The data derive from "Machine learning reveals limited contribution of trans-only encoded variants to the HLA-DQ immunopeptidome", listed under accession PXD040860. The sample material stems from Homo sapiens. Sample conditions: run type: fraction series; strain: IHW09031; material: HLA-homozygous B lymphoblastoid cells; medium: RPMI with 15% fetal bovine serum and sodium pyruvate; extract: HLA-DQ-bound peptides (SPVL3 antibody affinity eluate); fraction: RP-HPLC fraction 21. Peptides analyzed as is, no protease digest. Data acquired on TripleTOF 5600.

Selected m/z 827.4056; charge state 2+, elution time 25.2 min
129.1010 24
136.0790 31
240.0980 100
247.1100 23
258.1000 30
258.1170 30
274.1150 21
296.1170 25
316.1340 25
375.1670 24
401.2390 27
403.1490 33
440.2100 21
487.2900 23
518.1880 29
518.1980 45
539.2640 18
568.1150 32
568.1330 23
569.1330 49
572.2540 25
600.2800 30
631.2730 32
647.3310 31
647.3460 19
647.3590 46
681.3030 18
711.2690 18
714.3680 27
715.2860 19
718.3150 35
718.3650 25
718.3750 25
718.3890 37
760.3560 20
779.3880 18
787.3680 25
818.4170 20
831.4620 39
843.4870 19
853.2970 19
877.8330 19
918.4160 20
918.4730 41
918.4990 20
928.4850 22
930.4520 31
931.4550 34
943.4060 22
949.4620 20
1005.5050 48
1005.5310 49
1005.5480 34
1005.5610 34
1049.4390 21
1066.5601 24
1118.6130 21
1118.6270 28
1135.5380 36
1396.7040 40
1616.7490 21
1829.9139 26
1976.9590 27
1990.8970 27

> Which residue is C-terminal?
The residue is glycine (G).

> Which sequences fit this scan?
- EQYDLSSLAKSEGGLG | 99%

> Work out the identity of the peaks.
imm Y 136.0790
b2-H2O 240.0980
b2 258.1170
int. LSSL 401.2390
b4-H2O 518.1880
b5-H2O 631.2730
y7 647.3310
b6-H2O 718.3150
y8 718.3750
precursor-H2O++ 818.4170
y9 831.4620
b8-H2O 918.4160
y10 918.4990
y11 1005.5310
y12 1118.6130
y14 1396.7040

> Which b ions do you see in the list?
b2.

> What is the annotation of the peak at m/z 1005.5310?
m/z 1005.5310 is y11: the last 11 residues (SSLAKSEGGLG), charge 1+.

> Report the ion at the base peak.
For m/z 240.0980, the assignment is b2-H2O: the first 2 residues (EQ), charge 1+ after loss of water.

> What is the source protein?
Cation-independent mannose-6-phosphate receptor (IGF2R, P11717), residues 776 to 791.